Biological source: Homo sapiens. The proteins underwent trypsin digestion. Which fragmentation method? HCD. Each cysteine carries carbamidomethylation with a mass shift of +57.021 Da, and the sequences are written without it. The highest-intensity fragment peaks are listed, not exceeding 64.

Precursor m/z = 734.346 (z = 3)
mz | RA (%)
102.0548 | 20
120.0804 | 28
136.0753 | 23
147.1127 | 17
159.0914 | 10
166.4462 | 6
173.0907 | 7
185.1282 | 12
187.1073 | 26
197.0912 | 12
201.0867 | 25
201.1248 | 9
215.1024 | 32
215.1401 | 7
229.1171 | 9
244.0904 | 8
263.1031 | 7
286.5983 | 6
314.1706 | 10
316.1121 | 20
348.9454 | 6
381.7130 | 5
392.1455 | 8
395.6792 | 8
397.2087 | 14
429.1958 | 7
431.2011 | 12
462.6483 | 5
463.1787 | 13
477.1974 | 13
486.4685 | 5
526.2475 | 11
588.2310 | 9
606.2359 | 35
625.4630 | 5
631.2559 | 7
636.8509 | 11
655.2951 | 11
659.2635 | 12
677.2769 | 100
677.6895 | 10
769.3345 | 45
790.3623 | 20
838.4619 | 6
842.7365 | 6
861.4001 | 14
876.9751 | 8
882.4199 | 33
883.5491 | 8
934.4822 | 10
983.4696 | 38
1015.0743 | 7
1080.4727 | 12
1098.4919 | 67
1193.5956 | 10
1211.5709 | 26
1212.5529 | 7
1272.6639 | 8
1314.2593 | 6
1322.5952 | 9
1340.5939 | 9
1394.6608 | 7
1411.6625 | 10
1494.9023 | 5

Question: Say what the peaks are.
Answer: 147.1127 (y1), 397.2087 (y3), 526.2475 (y4), 655.2951 (y5), 769.3345 (y6), 882.4199 (y7), 983.4696 (y8), 1098.4919 (y9), 1211.5709 (y10), 1411.6625 (y12), 215.1024 (b2), 477.1974 (b4), 606.2359 (b5), 677.2769 (b6), 790.3623 (b7), 861.4001 (b8), 1080.4727 (y9-H2O), 1322.5952 (y11-H2O), 197.0912 (b2-H2O), 588.2310 (b5-H2O), 659.2635 (b6-H2O), 187.1073 (a2), 173.0907 (internal-EA-CO), 185.1282 (internal-AI), 201.0867 (internal-EA), 201.1248 (internal-LD-CO), 215.1401 (internal-TL), 229.1171 (internal-LD), 244.0904 (internal-NE), 263.1031 (internal-FD), 314.1706 (internal-EAI), 316.1121 (internal-DEA), 392.1455 (internal-FDE), 429.1958 (internal-DEAI), 463.1787 (internal-AFDE), 102.0548 (imm E), 120.0804 (imm F), 136.0753 (imm Y)

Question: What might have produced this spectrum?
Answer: (+42.01)-TAFDEAIAELDTLNEESYK
ID confidence: 0.99

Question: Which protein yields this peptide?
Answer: 14-3-3 protein beta/alpha (YWHAB, P31946), residues 196 to 214.